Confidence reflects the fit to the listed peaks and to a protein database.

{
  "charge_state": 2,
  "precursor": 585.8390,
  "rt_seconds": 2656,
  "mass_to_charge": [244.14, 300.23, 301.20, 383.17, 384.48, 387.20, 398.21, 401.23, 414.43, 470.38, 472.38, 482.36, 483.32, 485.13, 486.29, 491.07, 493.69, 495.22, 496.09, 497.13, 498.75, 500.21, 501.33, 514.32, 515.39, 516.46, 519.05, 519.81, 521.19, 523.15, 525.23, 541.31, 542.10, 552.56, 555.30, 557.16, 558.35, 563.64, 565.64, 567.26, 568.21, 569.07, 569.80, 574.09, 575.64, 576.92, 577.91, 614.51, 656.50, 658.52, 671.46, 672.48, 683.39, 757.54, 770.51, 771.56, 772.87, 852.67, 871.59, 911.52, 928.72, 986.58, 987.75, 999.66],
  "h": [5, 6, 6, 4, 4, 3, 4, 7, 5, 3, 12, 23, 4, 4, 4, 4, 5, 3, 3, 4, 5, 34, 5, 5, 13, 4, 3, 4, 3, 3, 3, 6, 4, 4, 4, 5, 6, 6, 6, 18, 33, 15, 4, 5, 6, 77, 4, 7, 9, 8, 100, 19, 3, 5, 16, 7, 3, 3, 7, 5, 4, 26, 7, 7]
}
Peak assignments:
244.14: y2
300.23: b3
301.20: y3
383.17: b4-H2O
401.23: b4
414.43: y4
472.38: a5
482.36: b5-H2O
500.21: b5
501.33: b5+i
515.39: y5
516.46: y5+i
576.92: parent-H2O²⁺
614.51: y6
656.50: b7
671.46: y7
672.48: y7+i
757.54: b8
770.51: y8
771.56: y8+i
871.59: y9
986.58: y10
987.75: y10+i
Interpretation: LADTVGVTIGPK 99%
Formula: C52H91N13O17
Calculated monoisotopic mass: 1169.6656 Da
Precursor error: -1.8 ppm
Bond coverage: 9 of 11
From protein: Chaperonin GroEL (groEL, A0A1M5YVS5)
Residues: 22-33
Neutral mass: 1169.663 Da

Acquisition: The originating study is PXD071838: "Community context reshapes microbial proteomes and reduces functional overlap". Seven gut bacterial species were grown in YCFA medium with wheat straw fiber or fructose as single cultures, pairwise cultures and four-member consortia to test how community partners reshape each species' proteome. Cell pellets and culture supernatants were profiled by GeLC-MS/MS or fractionated shotgun proteomics. Peptides were produced with trypsin as the protease. The fragmentation method was CID. MS2 resolution: low (0.5 m/z tolerance).